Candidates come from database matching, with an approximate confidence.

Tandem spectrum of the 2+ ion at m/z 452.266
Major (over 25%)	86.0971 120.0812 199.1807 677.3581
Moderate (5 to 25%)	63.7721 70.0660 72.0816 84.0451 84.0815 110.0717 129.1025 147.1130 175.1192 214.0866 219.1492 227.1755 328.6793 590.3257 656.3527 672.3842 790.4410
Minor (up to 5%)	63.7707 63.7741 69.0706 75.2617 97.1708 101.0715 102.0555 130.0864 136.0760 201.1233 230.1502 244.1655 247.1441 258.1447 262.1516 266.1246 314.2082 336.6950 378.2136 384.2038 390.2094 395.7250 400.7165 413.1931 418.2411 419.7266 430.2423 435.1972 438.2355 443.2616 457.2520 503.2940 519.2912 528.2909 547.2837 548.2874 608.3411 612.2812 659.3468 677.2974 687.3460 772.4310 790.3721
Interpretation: ILSSIQSR
P(correct): 99%
Modified residues: none
Monoisotopic mass: 902.5185 Da
Intensity explained: 57%
Bond coverage: 7 of 7
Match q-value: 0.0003
Precursor neutral mass: 902.517 Da
Residues whose order the peaks leave open: none
Assignments: imm(Q-NH3) 84.0451 | imm(L/I) 86.0971 | imm(Q) 101.0715 | y_1+ 175.1192 | a_2+ 199.1807 | internal LS 201.1233 | b_2+ 227.1755 | y_2+ 262.1516 | b_3+ 314.2082 | y_3+ 390.2094 | y_7++ 395.7250 | parent-H2O++ 443.2616 | y_4+ 503.2940 | y_5+ 590.3257 | y_6-H2O+ 659.3468 | y_6+ 677.3581 | y_7-H2O+ 772.4310 | y_7+ 790.4410

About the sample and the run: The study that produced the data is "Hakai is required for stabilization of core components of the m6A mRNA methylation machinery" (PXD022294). organism=Drosophila melanogaster. Sample conditions: strain: S2R+; material: cells; genotype: control knockdown (lacZ dsRNA). Proteins were cut into peptides with trypsin. Data were collected with HCD fragmentation on Q Exactive Plus.